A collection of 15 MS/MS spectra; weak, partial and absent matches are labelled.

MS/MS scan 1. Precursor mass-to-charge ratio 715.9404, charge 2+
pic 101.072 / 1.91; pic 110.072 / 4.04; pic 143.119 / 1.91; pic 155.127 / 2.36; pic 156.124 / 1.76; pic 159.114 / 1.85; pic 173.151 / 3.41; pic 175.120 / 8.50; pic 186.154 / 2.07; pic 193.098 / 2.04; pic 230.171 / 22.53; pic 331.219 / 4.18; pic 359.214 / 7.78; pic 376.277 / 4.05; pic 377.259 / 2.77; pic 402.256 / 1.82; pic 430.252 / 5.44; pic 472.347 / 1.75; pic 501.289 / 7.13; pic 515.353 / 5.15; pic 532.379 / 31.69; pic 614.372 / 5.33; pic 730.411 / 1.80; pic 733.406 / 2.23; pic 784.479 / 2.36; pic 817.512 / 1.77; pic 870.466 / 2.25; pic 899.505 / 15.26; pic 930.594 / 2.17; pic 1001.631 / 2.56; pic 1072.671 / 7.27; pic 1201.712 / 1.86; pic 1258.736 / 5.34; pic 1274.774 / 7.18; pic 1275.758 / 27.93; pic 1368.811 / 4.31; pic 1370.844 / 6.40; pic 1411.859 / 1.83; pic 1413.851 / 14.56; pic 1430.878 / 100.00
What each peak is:
y1+: 175.120
intact tag: 230.171
a1+: 331.219
b1+: 359.214
a2+: 402.256
b2+: 430.252
b3+: 501.289
y2-NH3+: 515.353
y2+: 532.379
b4+: 614.372
b6+: 784.479
y5+: 817.512
b7+: 899.505
y6+: 930.594
y7+: 1001.631
y8+: 1072.671
parent+: 1430.878
Plausible peptides: {"(+229.16)-EAALAVDK(+229.16)R": 0.99}
Calculated mass: 1429.8659 Da
Cleavages seen: 7 of 8
Source protein: Dihydrolipoyl dehydrogenase (odhL, P52992)
Order taken from the database: A5-V6

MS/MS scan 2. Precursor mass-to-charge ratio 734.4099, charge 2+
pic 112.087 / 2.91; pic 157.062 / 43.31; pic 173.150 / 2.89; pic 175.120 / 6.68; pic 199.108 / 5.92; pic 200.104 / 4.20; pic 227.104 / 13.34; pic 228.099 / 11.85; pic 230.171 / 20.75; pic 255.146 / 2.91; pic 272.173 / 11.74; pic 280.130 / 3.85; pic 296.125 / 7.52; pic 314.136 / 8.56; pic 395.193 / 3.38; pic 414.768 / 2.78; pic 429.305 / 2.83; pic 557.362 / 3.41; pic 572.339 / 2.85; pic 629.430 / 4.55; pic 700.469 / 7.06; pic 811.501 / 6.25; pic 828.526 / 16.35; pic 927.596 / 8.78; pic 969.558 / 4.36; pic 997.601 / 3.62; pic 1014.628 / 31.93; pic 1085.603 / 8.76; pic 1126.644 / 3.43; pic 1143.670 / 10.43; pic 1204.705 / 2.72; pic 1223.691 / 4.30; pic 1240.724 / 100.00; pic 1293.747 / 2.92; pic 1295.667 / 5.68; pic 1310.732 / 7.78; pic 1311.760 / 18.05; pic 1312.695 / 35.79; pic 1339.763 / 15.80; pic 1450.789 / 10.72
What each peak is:
imm(R-NH3): 112.087
b1+: 157.062
y1+: 175.120
PE-CO internal: 199.108
a2+: 200.104
PE internal: 227.104
b2+: 228.099
intact tag: 230.171
y2-NH3+: 255.146
y2+: 272.173
PES-H2O internal: 296.125
PES internal: 314.136
y5++: 414.768
AK(+229.16) internal: 429.305
QAK(+229.16) internal: 557.362
y8++: 572.339
y3+: 629.430
y4+: 700.469
y5-NH3+: 811.501
y5+: 828.526
y6+: 927.596
y7-NH3+: 997.601
y7+: 1014.628
y8-NH3+: 1126.644
y8+: 1143.670
y9-NH3+: 1223.691
y9+: 1240.724
y10-H2O+: 1293.747
y10+: 1311.760
Plausible peptides: {"(+42.01)-NAPESVQAK(+229.16)PR": 0.99}
Calculated mass: 1466.8044 Da
Cleavages seen: 10 of 10
Order taken from the database: none

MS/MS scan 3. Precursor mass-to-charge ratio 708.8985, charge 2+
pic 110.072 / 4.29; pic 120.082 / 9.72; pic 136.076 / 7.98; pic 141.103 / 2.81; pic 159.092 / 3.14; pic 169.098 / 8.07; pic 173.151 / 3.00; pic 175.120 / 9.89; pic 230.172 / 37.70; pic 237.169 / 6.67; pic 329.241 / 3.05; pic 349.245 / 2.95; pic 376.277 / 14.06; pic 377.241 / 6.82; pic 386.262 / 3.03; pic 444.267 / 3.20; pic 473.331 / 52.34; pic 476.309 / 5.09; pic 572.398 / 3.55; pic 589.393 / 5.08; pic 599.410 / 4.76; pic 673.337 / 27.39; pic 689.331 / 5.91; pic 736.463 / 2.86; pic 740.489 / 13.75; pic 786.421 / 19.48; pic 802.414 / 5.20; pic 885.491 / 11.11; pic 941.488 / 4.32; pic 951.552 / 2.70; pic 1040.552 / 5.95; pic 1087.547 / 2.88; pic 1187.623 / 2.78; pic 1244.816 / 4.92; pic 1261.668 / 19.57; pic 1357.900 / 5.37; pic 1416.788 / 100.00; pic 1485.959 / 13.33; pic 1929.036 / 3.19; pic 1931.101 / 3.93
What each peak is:
imm(F): 120.082
imm(Y): 136.076
y1+: 175.120
intact tag: 230.172
a1+: 349.245
b1+: 377.241
b2+: 476.309
b3+: 589.393
b4+: 736.463
y7+: 941.488
b6+: 951.552
y8+: 1040.552
parent+: 1416.788
Plausible peptides: {"(+229.16)-FVLFTNYQR": 0.90}
Calculated mass: 1415.7764 Da
Cleavages seen: 6 of 8
Source protein: AMP nucleosidase (amn, Q0K548)
Order taken from the database: T5-N6, Y7-Q8

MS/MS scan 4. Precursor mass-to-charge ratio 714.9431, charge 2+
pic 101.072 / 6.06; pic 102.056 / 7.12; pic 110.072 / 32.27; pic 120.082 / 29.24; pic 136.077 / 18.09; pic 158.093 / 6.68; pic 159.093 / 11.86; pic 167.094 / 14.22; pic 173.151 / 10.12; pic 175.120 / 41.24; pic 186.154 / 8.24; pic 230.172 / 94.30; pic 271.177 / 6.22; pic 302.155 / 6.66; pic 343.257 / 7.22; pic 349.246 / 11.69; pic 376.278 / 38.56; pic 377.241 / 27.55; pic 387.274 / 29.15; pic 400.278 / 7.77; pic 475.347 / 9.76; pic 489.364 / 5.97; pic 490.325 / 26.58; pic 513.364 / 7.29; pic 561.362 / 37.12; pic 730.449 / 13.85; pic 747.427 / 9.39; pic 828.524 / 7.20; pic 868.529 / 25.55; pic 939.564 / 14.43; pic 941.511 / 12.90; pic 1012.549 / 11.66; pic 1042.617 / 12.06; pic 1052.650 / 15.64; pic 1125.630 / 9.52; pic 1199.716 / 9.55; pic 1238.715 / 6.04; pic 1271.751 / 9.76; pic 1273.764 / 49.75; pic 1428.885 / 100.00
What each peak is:
imm(F): 120.082
y1-NH3+: 158.093
y1+: 175.120
intact tag: 230.172
y2-NH3+: 271.177
a1+: 349.246
b1+: 377.241
y3+: 387.274
b2+: 490.325
b3+: 561.362
b6+: 828.524
y8+: 868.529
y9+: 939.564
b8+: 1042.617
y10+: 1052.650
parent+: 1428.885
Plausible peptides: {"(+229.16)-FLAPLGVDVIR": 0.99}
Calculated mass: 1427.8703 Da
Cleavages seen: 6 of 10
Source protein: Sigma-54-dependent Fis family transcriptional regulator (H16_B0193, Q0K4T0)
Order taken from the database: P4-G6, V7-D8, V9-I10

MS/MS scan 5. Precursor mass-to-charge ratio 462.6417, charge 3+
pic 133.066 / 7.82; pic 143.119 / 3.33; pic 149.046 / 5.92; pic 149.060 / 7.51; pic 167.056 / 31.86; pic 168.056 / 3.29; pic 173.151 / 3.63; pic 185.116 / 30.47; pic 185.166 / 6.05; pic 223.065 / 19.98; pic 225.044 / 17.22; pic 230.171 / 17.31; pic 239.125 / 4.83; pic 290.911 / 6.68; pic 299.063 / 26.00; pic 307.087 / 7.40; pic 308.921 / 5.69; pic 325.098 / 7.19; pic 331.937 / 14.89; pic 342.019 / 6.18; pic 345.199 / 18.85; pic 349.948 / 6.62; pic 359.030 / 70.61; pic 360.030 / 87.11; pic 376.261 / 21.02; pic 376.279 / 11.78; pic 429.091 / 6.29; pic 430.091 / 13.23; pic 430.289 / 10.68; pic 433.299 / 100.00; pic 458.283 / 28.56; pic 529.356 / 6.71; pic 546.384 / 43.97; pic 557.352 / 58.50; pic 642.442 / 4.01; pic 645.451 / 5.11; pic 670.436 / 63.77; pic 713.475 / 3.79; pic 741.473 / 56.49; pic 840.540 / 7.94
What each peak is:
intact tag: 230.171
b1+: 345.199
y1+: 376.279
a2+: 430.289
y2+: 433.299
b2+: 458.283
a3+: 529.356
y3+: 546.384
b3+: 557.352
a4+: 642.442
y4+: 645.451
b4+: 670.436
a5+: 713.475
b5+: 741.473
b6+: 840.540
Plausible peptides: {"(+229.16)-DIVLAVIGK(+229.16)": 0.99}
Calculated mass: 1384.9059 Da
Cleavages seen: 8 of 8
Source protein: 3-isopropylmalate dehydratase large subunit (leuC3, Q0K8G8)
Order taken from the database: none

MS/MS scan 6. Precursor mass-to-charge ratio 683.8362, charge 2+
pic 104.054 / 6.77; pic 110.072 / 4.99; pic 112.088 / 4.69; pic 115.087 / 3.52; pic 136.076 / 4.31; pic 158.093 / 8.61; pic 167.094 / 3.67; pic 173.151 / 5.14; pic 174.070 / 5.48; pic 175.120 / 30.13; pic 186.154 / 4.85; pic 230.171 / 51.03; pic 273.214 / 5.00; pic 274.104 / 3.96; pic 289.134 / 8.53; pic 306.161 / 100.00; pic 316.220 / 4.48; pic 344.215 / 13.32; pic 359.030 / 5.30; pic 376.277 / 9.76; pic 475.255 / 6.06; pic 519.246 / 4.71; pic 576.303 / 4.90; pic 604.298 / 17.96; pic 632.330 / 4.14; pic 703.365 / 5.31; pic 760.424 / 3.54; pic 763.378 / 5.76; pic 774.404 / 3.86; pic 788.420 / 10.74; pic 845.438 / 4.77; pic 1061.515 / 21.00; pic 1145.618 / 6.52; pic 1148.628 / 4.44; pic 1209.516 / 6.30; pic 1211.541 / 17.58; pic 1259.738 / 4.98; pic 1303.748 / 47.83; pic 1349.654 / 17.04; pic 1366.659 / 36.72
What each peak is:
imm(M): 104.054
imm(R-NH3): 112.088
y1-NH3+: 158.093
y1+: 175.120
intact tag: 230.171
TGD internal: 274.104
y2-NH3+: 289.134
y2+: 306.161
a1+: 316.220
b1+: 344.215
b2+: 475.255
a3+: 576.303
b3+: 604.298
a5+: 760.424
y7+: 763.378
b5+: 788.420
b8+: 1061.515
Plausible peptides: {"(+229.16)-NMEALTGDMR": 0.99}
Calculated mass: 1365.6584 Da
Cleavages seen: 6 of 9
Source protein: 3-hydroxyacyl-CoA dehydrogenase (paaH2, Q0KCM8)
Order taken from the database: A4-L5, T6-D8

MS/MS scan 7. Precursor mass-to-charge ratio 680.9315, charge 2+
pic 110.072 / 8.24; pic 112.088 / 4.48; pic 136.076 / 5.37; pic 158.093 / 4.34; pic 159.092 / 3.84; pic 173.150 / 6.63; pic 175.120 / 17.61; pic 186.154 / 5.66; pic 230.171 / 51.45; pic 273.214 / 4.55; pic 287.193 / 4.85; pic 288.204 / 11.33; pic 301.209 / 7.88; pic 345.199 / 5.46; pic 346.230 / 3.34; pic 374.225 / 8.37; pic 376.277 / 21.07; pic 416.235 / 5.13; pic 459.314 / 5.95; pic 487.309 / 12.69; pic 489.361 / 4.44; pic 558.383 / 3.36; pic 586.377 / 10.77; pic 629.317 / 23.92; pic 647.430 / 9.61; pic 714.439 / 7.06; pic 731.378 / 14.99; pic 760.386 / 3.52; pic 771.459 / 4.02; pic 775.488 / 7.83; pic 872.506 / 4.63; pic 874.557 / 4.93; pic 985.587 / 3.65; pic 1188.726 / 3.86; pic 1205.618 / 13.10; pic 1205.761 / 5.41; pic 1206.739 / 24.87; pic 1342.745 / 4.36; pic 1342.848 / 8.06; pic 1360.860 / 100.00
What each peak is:
intact tag: 230.171
b1+: 287.193
a2+: 346.230
b2+: 374.225
y1+: 376.277
a3+: 459.314
b3+: 487.309
y2+: 489.361
a4+: 558.383
b4+: 586.377
y4+: 647.430
b5+: 714.439
b6+: 771.459
y5+: 775.488
b7+: 872.506
y6+: 874.557
b8+: 985.587
parent+: 1360.860
Plausible peptides: {"(+229.16)-GSLVQGTIK(+229.16)": 0.99}
Calculated mass: 1359.8491 Da
Cleavages seen: 8 of 8
Source protein: 30S ribosomal protein S1 (rpsA, Q0KDH6)
Order taken from the database: none

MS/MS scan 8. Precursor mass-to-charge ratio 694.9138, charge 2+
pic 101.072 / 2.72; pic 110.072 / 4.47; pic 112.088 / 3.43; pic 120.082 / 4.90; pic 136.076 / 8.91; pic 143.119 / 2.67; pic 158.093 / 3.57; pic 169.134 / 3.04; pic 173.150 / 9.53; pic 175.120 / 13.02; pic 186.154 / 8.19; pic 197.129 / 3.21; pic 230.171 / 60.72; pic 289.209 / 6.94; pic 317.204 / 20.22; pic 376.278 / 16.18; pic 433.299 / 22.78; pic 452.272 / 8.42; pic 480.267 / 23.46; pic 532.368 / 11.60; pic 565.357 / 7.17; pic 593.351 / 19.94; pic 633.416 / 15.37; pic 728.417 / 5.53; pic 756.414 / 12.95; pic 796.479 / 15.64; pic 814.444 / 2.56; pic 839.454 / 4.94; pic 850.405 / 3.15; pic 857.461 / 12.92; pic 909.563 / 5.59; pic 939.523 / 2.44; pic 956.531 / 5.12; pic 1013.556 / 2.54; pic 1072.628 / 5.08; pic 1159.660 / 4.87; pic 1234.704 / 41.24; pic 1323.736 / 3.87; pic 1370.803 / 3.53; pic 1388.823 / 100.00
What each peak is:
imm(Y): 136.076
intact tag: 230.171
a1+: 289.209
b1+: 317.204
y1+: 376.278
y2+: 433.299
a2+: 452.272
b2+: 480.267
y3+: 532.368
a3+: 565.357
b3+: 593.351
y4+: 633.416
a4+: 728.417
b4+: 756.414
y5+: 796.479
b5-H2O+: 839.454
b5+: 857.461
y6+: 909.563
b6+: 956.531
b7+: 1013.556
y7+: 1072.628
parent+: 1388.823
Plausible peptides: {"(+229.16)-SYLYTVGK(+229.16)": 0.99}
Calculated mass: 1387.8117 Da
Cleavages seen: 7 of 7
Order taken from the database: none

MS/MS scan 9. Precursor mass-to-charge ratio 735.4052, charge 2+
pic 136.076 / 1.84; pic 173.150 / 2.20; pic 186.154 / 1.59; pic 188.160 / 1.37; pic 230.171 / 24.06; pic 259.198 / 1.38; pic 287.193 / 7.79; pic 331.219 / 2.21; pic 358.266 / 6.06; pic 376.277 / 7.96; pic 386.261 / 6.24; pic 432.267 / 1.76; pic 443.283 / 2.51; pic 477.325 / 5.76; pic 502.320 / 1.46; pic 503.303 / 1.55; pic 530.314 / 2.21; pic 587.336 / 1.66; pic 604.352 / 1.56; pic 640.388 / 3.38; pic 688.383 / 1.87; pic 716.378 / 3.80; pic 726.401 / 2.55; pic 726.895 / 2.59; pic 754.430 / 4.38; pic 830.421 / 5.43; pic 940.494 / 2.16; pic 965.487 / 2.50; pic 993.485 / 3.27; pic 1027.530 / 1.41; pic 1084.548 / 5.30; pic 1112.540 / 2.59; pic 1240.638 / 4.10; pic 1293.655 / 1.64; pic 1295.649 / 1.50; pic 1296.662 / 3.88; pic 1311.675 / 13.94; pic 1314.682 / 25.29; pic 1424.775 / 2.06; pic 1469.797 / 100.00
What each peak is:
imm(Y): 136.076
intact tag: 230.171
a1+: 259.198
b1+: 287.193
a2+: 358.266
y1+: 376.277
b2+: 386.261
b3+: 443.283
y2+: 477.325
a4+: 502.320
b4+: 530.314
b5+: 587.336
y3+: 640.388
a6+: 688.383
b6+: 716.378
parent-H2O++: 726.401
parent-NH3++: 726.895
y4+: 754.430
b7+: 830.421
y6+: 940.494
a8+: 965.487
b8+: 993.485
y7+: 1027.530
y8+: 1084.548
parent+: 1469.797
Plausible peptides: {"(+229.16)-GVGSGENYTK(+229.16)": 0.99}
Calculated mass: 1468.7928 Da
Cleavages seen: 9 of 9
Source protein: Electron transfer flavoprotein subunit alpha (fixB, Q0KDF9)
Order taken from the database: none

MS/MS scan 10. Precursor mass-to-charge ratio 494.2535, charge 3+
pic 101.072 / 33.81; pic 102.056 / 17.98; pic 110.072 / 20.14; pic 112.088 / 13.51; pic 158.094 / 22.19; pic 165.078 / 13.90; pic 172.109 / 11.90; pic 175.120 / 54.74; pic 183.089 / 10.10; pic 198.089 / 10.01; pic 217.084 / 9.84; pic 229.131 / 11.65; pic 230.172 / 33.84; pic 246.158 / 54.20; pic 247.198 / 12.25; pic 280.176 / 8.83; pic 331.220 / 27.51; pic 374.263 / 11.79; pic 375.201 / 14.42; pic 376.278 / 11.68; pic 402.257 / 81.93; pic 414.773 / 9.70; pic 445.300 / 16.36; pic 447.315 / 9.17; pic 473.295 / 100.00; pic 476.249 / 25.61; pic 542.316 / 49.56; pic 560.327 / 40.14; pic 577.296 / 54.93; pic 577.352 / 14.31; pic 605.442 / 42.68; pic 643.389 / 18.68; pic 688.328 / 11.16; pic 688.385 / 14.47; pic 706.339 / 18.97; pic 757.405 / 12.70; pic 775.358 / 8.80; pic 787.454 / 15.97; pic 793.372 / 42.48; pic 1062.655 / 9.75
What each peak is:
imm(Q): 101.072
imm(E): 102.056
imm(R-NH3): 112.088
y1-NH3+: 158.094
y1+: 175.120
SE internal: 217.084
y2-NH3+: 229.131
intact tag: 230.172
y2+: 246.158
b1+: 331.220
a2+: 374.263
y3+: 375.201
b2+: 402.257
a3+: 445.300
b3+: 473.295
y4+: 476.249
b4-H2O+: 542.316
b4+: 560.327
y5+: 577.296
y6-H2O+: 688.328
b5+: 688.385
y6+: 706.339
b6-H2O+: 757.405
y7-H2O+: 775.358
y7+: 793.372
Plausible peptides: {"(+229.16)-TAASQSETTEAR": 0.99}
Calculated mass: 1479.7368 Da
Cleavages seen: 11 of 11
Source protein: RNA polymerase-binding transcription factor DksA (dksA1, Q0KF75)
Order taken from the database: none

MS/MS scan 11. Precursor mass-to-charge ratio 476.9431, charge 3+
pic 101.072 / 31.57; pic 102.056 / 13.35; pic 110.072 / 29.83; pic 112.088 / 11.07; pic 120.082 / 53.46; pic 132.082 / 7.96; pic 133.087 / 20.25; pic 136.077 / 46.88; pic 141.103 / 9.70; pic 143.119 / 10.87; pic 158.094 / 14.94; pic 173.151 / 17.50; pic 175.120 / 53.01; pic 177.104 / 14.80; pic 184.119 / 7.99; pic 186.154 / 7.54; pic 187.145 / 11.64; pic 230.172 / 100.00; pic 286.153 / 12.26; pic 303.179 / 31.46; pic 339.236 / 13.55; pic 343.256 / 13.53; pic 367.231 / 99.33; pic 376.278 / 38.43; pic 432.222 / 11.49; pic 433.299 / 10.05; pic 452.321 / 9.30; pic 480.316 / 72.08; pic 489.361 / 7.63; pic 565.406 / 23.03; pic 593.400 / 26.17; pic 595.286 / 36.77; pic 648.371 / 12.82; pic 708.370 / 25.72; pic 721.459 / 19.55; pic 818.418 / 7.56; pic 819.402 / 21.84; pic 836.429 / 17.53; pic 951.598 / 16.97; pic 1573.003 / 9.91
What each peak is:
imm(Q): 101.072
imm(E): 102.056
imm(H): 110.072
imm(R-NH3): 112.088
imm(Y): 136.077
y1-NH3+: 158.094
y1+: 175.120
b1++: 184.119
intact tag: 230.172
y2-NH3+: 286.153
y2+: 303.179
a1+: 339.236
b1+: 367.231
y3+: 432.222
a2+: 452.321
b2+: 480.316
a3+: 565.406
b3+: 593.400
y4+: 595.286
y5+: 708.370
b4+: 721.459
y6-H2O+: 818.418
y6-NH3+: 819.402
y6+: 836.429
Plausible peptides: {"(+229.16)-HLIQLYEQR": 0.99}
Calculated mass: 1427.8088 Da
Cleavages seen: 8 of 8
Source protein: Transaldolase (tal, Q0K979)
Order taken from the database: none

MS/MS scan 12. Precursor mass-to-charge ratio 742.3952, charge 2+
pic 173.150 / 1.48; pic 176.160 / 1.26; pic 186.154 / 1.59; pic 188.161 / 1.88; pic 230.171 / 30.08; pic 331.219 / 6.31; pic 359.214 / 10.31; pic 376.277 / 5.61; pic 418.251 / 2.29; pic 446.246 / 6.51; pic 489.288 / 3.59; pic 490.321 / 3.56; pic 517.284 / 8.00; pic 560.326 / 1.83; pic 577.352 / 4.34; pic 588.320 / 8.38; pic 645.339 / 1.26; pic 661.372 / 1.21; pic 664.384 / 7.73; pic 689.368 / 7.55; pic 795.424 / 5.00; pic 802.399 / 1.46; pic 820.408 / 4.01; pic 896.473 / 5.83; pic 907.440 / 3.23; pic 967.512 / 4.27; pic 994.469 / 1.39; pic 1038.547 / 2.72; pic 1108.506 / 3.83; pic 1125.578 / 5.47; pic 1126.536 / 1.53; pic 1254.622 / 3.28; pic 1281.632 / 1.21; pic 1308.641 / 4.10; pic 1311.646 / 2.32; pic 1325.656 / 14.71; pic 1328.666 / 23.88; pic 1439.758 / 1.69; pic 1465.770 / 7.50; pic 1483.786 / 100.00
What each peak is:
intact tag: 230.171
a1+: 331.219
b1+: 359.214
y1+: 376.277
a2+: 418.251
b2+: 446.246
a3+: 489.288
y2+: 490.321
b3+: 517.284
y3-NH3+: 560.326
y3+: 577.352
b4+: 588.320
a5+: 661.372
y4+: 664.384
b5+: 689.368
y5+: 795.424
b6-H2O+: 802.399
b6+: 820.408
y6+: 896.473
b7+: 907.440
y7+: 967.512
b8+: 994.469
y8+: 1038.547
b9+: 1108.506
y9+: 1125.578
parent+: 1483.786
Plausible peptides: {"(+229.16)-ESAATMSSNK(+229.16)": 0.99}
Calculated mass: 1482.7754 Da
Cleavages seen: 9 of 9
Source protein: RNA polymerase-binding transcription factor DksA (dksA1, Q0KF75)
Order taken from the database: none

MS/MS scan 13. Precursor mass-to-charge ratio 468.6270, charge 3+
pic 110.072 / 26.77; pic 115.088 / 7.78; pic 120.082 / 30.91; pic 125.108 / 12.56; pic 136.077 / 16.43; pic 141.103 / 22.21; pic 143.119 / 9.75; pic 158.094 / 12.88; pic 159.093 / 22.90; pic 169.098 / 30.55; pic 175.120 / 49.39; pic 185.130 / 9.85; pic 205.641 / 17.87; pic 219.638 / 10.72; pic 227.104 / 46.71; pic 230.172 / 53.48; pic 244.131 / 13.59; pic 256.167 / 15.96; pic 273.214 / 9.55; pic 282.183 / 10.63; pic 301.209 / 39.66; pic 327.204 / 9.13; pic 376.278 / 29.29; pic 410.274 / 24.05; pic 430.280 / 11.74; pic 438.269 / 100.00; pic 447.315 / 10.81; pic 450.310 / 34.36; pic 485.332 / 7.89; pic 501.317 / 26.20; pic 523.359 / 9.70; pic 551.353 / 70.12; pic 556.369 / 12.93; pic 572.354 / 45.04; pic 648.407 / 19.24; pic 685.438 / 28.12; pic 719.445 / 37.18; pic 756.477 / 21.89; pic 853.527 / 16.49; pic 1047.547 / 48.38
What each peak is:
imm(H): 110.072
PA-CO internal: 141.103
y1-NH3+: 158.094
PA internal: 169.098
y1+: 175.120
AL internal: 185.130
b2++: 219.638
intact tag: 230.172
ALA internal: 256.167
a1+: 273.214
LPA internal: 282.183
b1+: 301.209
ALAA internal: 327.204
a2+: 410.274
y4+: 430.280
b2+: 438.269
y5+: 501.317
a3+: 523.359
b3+: 551.353
y6+: 572.354
b4+: 648.407
y7+: 685.438
b5+: 719.445
y8+: 756.477
y9+: 853.527
Plausible peptides: {"(+229.16)-AHLPALAAIAAR": 0.99}
Calculated mass: 1402.8612 Da
Cleavages seen: 9 of 11
Source protein: Protein-arginine rhamnosyltransferase (earP, Q0K8P0)
Order taken from the database: I9-A11

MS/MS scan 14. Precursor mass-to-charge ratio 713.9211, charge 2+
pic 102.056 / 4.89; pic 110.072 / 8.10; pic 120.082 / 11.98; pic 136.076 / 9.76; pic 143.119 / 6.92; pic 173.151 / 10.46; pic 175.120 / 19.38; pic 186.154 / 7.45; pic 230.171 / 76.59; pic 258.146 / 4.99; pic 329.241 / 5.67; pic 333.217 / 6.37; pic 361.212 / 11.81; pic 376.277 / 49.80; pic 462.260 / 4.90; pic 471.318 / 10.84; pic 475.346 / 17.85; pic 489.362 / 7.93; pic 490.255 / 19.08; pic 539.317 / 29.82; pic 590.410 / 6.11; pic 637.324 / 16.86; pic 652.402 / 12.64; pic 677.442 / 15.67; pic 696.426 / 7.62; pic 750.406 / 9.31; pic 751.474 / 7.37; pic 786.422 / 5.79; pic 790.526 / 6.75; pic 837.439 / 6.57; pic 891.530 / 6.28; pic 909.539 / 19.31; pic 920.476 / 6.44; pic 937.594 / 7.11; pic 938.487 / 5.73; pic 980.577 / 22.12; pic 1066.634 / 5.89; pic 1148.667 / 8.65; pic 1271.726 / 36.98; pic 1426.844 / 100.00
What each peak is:
imm(E): 102.056
imm(F): 120.082
intact tag: 230.171
a1+: 333.217
b1+: 361.212
y1+: 376.277
a2+: 462.260
y2+: 489.362
b2+: 490.255
y3+: 590.410
b3+: 637.324
y4+: 677.442
b4+: 750.406
y5+: 790.526
b5+: 837.439
b6-H2O+: 920.476
y6+: 937.594
b6+: 938.487
y7+: 1066.634
parent+: 1426.844
Plausible peptides: {"(+229.16)-MEFISTIK(+229.16)": 0.50, "(+229.16)-MEFLSTIK(+229.16)": 0.50}

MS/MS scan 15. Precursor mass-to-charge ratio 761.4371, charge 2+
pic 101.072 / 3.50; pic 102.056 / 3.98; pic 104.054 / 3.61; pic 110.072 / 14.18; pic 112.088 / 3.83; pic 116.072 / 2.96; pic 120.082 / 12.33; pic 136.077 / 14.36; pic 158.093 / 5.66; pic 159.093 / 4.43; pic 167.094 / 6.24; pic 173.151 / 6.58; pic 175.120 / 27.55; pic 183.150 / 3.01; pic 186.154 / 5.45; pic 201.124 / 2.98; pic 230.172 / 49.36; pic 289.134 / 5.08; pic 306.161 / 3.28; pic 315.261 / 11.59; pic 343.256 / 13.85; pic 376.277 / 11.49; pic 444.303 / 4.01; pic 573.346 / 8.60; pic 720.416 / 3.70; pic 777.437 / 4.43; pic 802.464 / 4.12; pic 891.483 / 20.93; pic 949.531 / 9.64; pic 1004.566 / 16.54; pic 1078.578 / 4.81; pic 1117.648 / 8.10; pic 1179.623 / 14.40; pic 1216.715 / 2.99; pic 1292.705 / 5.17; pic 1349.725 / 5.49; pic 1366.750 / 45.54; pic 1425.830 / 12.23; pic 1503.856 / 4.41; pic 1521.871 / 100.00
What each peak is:
imm(E): 102.056
imm(M): 104.054
imm(R-NH3): 112.088
imm(F): 120.082
y1-NH3+: 158.093
y1+: 175.120
intact tag: 230.172
y2-NH3+: 289.134
y2+: 306.161
a1+: 315.261
b1+: 343.256
b2+: 444.303
b3+: 573.346
b4+: 720.416
b5+: 777.437
y7+: 802.464
b6+: 891.483
y8+: 949.531
b7+: 1004.566
y9+: 1078.578
b8+: 1117.648
y10+: 1179.623
b9+: 1216.715
parent+: 1521.871
Plausible peptides: {"(+229.16)-LTEFGNLLVMR": 0.99}
Calculated mass: 1520.8588 Da
Cleavages seen: 10 of 10
Source protein: Histidinol-phosphate aminotransferase (hisC, Q0K688)
Order taken from the database: none

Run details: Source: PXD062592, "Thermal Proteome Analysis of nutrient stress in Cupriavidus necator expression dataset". Taxonomy: Cupriavidus necator H16. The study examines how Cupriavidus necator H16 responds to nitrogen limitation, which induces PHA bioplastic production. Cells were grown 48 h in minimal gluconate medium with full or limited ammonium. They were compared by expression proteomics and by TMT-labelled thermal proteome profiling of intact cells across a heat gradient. enzyme=trypsin. Spectra were acquired on Q Exactive. Fragment m/z values are singly charged equivalents where a charge could be assigned, and as recorded otherwise.